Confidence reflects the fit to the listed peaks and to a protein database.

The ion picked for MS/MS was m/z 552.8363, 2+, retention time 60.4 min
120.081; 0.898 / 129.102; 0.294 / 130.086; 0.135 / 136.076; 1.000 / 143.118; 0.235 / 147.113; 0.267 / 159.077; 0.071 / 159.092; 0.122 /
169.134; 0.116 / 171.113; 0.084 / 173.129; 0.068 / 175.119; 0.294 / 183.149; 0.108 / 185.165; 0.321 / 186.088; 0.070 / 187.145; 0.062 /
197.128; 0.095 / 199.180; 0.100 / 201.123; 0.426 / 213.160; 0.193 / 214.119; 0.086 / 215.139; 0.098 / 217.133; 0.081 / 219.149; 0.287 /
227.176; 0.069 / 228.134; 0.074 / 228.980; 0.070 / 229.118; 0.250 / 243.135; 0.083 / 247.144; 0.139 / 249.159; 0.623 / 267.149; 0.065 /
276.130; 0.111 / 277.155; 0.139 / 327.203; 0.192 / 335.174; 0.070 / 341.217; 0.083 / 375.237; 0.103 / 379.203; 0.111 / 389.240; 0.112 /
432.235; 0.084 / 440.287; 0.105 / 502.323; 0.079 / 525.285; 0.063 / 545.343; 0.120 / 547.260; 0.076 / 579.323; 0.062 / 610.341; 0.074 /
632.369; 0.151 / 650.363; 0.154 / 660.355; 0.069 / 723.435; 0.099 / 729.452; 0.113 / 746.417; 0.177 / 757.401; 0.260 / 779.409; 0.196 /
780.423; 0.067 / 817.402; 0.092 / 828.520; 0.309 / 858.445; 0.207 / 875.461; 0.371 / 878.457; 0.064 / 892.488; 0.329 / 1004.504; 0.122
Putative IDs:
1. YIVNLLLEK | 0.99
Mods: none
Formula: C53H89N11O14
Theoretical neutral mass: 1103.6590 Da
Mass error: -0.9 ppm
Matched intensity: 31%
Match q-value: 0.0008
Observed mass: 1103.658 Da
Stretches of unproven order: Y1-I2, N4-L5, L7-E8
Assigned peaks: 147.113 y1 | 389.240 y3 | 502.323 y4 | 729.452 y6 | 828.520 y7 | 277.155 b2 | 129.102 y1-H2O | 130.086 y1-NH3 | 249.159 a2 | 327.203 internal-IVN | 341.217 internal-NLL | 440.287 internal-IVNL | 136.076 Y immonium

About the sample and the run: Sample conditions: organism: Metallosphaera javensis; material: whole cells; treatment: none (host monoculture). Proteolysis: trypsin. The measurements used Orbitrap Exploris 480 as the mass spectrometer and HCD for fragmentation.